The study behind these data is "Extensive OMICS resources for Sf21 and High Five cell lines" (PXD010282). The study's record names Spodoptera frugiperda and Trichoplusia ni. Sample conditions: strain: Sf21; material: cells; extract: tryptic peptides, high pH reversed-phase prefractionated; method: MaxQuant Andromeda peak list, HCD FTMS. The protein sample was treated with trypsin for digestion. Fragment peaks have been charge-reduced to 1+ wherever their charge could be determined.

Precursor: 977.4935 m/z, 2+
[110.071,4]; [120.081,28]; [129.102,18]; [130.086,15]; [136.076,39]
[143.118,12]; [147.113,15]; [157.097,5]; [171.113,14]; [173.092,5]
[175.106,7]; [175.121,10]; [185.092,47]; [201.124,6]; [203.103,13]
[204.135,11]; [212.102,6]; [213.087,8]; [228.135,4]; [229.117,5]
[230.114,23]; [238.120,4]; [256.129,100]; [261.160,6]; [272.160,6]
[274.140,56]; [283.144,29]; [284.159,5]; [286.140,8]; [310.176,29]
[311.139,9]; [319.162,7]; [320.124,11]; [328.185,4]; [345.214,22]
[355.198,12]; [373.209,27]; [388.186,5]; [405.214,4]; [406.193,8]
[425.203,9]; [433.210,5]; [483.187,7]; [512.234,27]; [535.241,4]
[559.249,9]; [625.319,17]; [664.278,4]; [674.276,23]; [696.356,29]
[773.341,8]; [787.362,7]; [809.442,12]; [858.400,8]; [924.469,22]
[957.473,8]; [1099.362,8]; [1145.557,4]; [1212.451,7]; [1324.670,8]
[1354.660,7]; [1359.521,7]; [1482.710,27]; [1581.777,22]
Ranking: {"TTAVVN[Ammonia-loss]GEFKDIALSDYK": "55%"}
Precursor neutral mass: 1952.972 Da
Explained peaks: y1 at 147.11, y2 at 310.18, y3 at 425.20, y4 at 512.23, y5 at 625.32, y6 at 696.36, y7 at 809.44, y8 at 924.47, y13 at 1482.71, y14 at 1581.78, b2 at 203.10, b3 at 274.14, b4 at 373.21, b11 at 1145.56, y1-H2O at 129.10, y1-NH3 at 130.09, b2-H2O at 185.09, b3-H2O at 256.13, b4-H2O at 355.20, a2 at 175.11, a4 at 345.21, int AV-CO at 143.12, int AV at 171.11, int TA at 173.09, int LS at 201.12, int DI at 229.12, int TAV at 272.16, int EFK at 405.21, immonium F at 120.08, immonium Y at 136.08